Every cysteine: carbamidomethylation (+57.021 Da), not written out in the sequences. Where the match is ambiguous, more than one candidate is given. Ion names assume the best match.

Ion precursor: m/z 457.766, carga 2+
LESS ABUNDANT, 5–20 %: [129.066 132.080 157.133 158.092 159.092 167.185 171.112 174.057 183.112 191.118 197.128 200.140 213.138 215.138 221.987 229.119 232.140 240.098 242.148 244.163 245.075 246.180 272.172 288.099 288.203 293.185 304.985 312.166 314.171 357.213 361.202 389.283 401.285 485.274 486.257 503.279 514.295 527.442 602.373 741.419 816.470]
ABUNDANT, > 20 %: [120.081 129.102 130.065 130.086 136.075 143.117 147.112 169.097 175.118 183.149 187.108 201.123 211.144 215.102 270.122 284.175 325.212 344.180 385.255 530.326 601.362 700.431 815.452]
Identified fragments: y(1) (175.118), y(2) (288.203), y(3) (401.285), y(4) (530.326), y(5) (601.362), y(6) (700.431), y(7) (815.452), b(2) (215.102), b(3) (314.171), y(1)-NH3 (158.092), a(2) (187.108)
Best candidate: VDVAELLR
Chance of being right: 99%
Formula: C40H71N11O13 | Calculated monoisotopic mass: 913.5233 Da | Bonds covered: 7 of 7 | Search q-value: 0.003 | Taxon: Mus musculus | Order not fixed by the main ion series: none

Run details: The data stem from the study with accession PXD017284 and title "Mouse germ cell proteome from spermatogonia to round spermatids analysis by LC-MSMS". Biological source: Mus musculus. Sample conditions: material: male germ cells; fraction: fraction 2. The digestion used trypsin. Spectra from Q Exactive HF, fragmentation method HCD.